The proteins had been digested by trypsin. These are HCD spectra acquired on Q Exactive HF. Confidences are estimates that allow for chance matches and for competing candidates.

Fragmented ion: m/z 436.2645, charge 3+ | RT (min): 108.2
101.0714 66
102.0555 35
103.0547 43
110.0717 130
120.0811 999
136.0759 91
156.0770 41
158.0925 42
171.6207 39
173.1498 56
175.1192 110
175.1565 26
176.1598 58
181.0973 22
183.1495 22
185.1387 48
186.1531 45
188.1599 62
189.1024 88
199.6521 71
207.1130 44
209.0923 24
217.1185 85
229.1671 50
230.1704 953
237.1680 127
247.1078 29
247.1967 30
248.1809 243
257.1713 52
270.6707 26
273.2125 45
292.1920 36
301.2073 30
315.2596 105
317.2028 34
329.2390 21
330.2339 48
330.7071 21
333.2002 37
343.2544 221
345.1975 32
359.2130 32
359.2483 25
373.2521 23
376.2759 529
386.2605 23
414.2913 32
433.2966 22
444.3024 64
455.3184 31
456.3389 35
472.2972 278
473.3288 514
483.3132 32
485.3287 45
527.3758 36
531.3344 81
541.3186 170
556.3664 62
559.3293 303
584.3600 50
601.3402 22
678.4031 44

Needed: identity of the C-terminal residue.
K = lysine.

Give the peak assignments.
376.28 [y1 +K(+229.16)], 473.33 [y2 +P], 237.17 [y2++], 343.25 [b1 +(+229.16)-L], 472.30 [b2 +E], 559.33 [b3 +S], 359.25 [y1-NH3], 455.32 [y2-H2O], 584.36 [y3-NH3], 541.32 [b3-H2O], 315.26 [a1], 444.30 [a2], 531.33 [a3], 101.07 [immonium Q], 102.06 [immonium E], 120.08 [immonium F], 230.17 [tag ion]

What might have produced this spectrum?
(+229.16)-LESFQPK(+229.16) (prob. 90%)

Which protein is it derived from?
phosphoserine transaminase (EHUX00137_LOCUS9085, A0A7S3RVX9), residues 231 to 237 (shared; other genes: 2).

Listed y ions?
y1 and y2.

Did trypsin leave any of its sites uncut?
No, none.

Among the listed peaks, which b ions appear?
b1, b2 and b3.